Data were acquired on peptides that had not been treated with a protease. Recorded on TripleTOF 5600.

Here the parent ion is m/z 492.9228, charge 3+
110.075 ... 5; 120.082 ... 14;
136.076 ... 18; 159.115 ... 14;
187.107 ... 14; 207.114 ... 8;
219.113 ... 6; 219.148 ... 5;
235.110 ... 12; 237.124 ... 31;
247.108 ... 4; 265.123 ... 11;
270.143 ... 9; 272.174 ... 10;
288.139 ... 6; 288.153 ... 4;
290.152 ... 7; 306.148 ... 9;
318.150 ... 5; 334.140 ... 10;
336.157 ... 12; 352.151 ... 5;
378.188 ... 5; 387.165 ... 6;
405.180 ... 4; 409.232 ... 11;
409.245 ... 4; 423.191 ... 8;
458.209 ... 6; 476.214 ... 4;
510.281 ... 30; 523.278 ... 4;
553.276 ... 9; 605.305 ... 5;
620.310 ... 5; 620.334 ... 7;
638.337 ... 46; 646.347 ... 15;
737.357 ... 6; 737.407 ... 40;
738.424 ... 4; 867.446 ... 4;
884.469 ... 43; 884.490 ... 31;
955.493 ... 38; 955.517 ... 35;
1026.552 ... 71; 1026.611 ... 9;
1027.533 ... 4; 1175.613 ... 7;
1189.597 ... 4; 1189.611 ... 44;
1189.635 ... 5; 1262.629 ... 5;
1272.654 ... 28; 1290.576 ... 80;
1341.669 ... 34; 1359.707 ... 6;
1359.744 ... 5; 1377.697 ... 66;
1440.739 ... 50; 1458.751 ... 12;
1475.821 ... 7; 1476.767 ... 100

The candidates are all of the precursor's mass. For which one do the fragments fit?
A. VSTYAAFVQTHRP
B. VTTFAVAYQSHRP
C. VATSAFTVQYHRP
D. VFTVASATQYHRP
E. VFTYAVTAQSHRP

The peptide is VSTYAAFVQTHRP (A). Matched b and y ions: 12 for A, 4 for B, 3 for C, 3 for D and 3 for E.

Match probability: 0.99
Interpreted peaks: Imm-F = 120.08, Imm-Y = 136.08, a2 = 159.12, b2 = 187.11, YA-28 internal = 207.11, AF internal = 219.11, YA internal = 235.11, TY-28 internal = 237.12, TY-18 internal = 247.11, TY internal = 265.12, b3-18 = 270.14, y2 = 272.17, b3 = 288.15, AAF internal = 290.15, YAA internal = 306.15, TYA-18 internal = 318.15, STY-18 internal = 334.14, TYA internal = 336.16, STY internal = 352.15, y3 = 409.23, STYA internal = 423.19, y4 = 510.28, QTHR internal = 523.28, y5-18 = 620.33, y5 = 638.34, y6 = 737.41, y7-17 = 867.45, y7 = 884.47, y8 = 955.52, y9 = 1026.55, y10 = 1189.61, y11-18 = 1272.65, y12-18 = 1359.71, y12 = 1377.70, precursor = 1476.77